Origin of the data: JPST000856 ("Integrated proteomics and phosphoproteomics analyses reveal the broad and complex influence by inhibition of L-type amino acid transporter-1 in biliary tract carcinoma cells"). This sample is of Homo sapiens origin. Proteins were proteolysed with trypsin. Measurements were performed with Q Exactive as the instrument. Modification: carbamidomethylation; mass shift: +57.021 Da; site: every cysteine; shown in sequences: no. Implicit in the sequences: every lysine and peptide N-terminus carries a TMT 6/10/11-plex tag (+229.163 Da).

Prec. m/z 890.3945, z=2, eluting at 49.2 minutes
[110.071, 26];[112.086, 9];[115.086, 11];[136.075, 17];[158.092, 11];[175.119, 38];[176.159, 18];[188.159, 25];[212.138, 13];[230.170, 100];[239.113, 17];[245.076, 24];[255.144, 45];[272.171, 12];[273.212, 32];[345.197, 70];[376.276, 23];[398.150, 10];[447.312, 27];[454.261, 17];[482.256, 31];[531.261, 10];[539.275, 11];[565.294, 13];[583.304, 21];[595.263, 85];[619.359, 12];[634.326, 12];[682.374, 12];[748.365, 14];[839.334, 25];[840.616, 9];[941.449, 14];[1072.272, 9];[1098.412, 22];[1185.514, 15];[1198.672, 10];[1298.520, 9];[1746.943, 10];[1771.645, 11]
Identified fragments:
y1 +R 175.12
y2 +P 272.17
y4 +YC 595.26
y6 +ED 839.33
y9 +SGD 1098.41
y11 +TV 1298.52
b1 +D 345.20
b2 +H 482.26
b3 +T 583.30
b4 +V 682.37
b7 +SGD 941.45
b9 +ED 1185.51
y1-NH3 158.09
y2-NH3 255.14
b3-H2O 565.29
a2 454.26
internal HT 239.11
internal DE 245.08
immonium H 110.07
immonium R-NH3 112.09
immonium Y 136.08
cleaved tag 230.17
Candidate peptides:
1) DHTVSGDEDYCPR, probability 99%
Formula: C70[13C]4H111N20[15N]O28S; Calculated mass: 1778.7733 Da; Error: +0.7 ppm; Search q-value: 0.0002; Taxon: Homo sapiens